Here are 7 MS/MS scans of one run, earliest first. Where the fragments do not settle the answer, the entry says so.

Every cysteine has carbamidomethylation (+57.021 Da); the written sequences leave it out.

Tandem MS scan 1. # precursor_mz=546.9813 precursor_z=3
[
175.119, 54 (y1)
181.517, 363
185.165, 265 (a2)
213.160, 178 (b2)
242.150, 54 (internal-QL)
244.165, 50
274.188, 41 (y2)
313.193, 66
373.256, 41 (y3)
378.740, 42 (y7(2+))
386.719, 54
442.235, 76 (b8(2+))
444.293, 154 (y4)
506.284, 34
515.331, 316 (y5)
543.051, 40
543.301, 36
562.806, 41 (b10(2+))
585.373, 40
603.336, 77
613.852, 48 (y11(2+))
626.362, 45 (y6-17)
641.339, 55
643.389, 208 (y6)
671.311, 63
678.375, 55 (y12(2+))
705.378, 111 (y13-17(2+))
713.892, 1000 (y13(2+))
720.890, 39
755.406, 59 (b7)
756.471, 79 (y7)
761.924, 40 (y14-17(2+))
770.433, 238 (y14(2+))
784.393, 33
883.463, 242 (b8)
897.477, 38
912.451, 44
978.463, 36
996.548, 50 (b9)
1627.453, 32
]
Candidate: VLAERDAQLQAAVVR
Confidence in the match: 99%
Mods: none; Protein's organism: Chlamydomonas reinhardtii; Stretches of unproven order: R5-A7

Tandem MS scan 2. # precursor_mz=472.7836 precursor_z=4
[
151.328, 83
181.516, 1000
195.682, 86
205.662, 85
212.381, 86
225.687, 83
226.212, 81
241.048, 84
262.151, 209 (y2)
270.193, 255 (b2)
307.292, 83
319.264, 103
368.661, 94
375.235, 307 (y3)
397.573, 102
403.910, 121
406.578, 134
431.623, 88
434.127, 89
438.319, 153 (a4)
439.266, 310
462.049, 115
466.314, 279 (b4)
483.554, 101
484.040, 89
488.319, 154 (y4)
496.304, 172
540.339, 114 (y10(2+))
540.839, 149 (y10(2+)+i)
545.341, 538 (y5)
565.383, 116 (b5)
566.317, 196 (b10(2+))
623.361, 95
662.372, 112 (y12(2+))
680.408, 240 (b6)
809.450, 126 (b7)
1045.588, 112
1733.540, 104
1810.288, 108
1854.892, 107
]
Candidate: RLPVVDEHGKLVGLISR
Confidence in the match: 99%
Mods: none; Protein's organism: Chlamydomonas reinhardtii; Stretches of unproven order: R1-L2, P3-V4, H8-K10, L11-V12, S16-R17

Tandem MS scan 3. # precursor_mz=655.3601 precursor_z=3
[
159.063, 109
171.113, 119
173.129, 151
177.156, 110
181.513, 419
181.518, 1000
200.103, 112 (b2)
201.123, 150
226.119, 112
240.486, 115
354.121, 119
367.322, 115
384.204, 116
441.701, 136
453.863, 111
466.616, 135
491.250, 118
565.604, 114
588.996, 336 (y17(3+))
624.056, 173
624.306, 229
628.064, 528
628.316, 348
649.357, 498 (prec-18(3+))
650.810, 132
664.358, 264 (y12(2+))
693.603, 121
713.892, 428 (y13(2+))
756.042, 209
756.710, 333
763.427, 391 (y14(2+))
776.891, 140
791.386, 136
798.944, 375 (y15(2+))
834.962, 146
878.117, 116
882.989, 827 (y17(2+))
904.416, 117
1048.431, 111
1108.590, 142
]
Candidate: QAPAAVVNAVQASSLRPER
Confidence in the match: 90%
Mods: none; Protein's organism: Chlamydomonas reinhardtii; Stretches of unproven order: Q1-A2, P3-A4, N8-R19

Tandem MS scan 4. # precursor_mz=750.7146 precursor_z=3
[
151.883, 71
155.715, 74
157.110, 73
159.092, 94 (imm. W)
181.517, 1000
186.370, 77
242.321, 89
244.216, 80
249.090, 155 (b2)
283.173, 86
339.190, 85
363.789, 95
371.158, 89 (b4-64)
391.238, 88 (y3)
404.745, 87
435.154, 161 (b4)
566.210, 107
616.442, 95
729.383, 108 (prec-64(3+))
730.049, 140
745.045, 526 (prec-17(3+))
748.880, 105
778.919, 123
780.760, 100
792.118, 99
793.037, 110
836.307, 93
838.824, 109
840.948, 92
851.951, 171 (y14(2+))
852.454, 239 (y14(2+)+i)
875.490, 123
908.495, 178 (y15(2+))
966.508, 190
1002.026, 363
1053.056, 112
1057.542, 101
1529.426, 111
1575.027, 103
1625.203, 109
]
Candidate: M[Oxidation]TADLFIERPADPVTWMIK
Confidence in the match: 60%

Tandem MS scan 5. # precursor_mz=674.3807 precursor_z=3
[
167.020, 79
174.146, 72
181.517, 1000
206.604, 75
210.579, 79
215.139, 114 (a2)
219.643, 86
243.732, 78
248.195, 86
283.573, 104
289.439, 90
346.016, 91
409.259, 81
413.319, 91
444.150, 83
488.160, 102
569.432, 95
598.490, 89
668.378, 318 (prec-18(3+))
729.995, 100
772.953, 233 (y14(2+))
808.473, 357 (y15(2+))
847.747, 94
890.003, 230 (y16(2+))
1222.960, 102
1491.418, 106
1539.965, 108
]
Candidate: ELYATIASLEKDIASLKR
Confidence in the match: 60%

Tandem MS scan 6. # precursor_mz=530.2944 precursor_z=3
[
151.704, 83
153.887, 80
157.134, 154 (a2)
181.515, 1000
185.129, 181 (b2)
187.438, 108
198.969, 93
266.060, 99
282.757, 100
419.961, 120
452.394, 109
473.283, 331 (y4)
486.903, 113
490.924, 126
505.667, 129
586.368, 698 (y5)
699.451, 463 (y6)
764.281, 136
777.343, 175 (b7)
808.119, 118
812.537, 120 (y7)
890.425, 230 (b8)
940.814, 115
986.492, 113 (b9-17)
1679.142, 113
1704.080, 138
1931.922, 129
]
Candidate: ALEGYDQLLLNALR
Confidence in the match: 90%
Mods: none; Protein's organism: Chlamydomonas reinhardtii; Stretches of unproven order: A1-L2, E3-Q7, N11-R14

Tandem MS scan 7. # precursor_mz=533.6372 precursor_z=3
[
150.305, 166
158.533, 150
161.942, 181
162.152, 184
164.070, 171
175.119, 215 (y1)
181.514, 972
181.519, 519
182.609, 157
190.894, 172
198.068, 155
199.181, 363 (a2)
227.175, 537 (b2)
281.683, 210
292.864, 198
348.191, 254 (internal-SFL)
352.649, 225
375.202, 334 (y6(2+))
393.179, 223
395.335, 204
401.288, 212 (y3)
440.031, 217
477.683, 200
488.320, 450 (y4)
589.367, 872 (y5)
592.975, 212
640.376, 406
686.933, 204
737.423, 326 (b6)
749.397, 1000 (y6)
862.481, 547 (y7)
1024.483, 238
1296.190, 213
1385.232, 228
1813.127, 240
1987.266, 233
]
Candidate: LLYSFLLCTSILR
Confidence in the match: 99%
Mods: only the fixed ones; Protein's organism: Chlamydomonas reinhardtii; Stretches of unproven order: Y3-L6

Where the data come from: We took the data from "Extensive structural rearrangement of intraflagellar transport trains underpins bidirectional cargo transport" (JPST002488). Sample origin: Chlamydomonas reinhardtii. The sample: strain: CC-4422 (dhc1b-3, mt+); genotype: dhc1b-3 temperature-sensitive dynein-2 heavy chain mutant; material: cilia; treatment: 34 °C for 10 hours, in situ DSSO cross-linking; medium: Tris-acetate-phosphate (TAP); extract: DSSO cross-linked peptides, size exclusion chromatography fraction; fraction: SEC C4. Digestion protease: trypsin. The mass spectrometer was Orbitrap Eclipse.